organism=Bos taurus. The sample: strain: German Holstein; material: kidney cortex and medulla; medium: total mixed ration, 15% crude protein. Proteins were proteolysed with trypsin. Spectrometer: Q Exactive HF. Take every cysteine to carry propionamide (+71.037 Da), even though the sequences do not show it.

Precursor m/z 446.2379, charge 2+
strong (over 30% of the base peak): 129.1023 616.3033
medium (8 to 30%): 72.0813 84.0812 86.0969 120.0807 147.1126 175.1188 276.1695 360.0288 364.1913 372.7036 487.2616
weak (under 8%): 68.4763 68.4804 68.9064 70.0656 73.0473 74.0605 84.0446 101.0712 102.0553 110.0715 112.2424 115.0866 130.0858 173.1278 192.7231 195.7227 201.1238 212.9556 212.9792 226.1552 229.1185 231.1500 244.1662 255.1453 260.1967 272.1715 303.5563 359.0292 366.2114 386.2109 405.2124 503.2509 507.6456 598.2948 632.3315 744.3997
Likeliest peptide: FKETNPR
Match confidence: secure
Other candidates: none
Matched intensity: 44%
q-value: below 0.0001
Source protein: Low-density lipoprotein receptor-related protein 2 (LRP2, F1N6H1)
Location: 631-637
Taxon: Bos taurus
Order not shown by the fragments: none
Ion assignments: [(70.0656, "immonium P"), (74.0605, "immonium T"), (84.0446, "immonium E-H2O"), (84.0812, "immonium K-NH3"), (102.0553, "immonium E"), (120.0807, "immonium F"), (175.1188, "y1"), (255.1453, "y2-NH3"), (272.1715, "y2"), (276.1695, "b2"), (364.1913, "y6-NH3^2"), (372.7036, "y6^2"), (386.2109, "y3"), (405.2124, "b3"), (487.2616, "y4"), (598.2948, "y5-H2O"), (616.3033, "y5"), (744.3997, "y6")]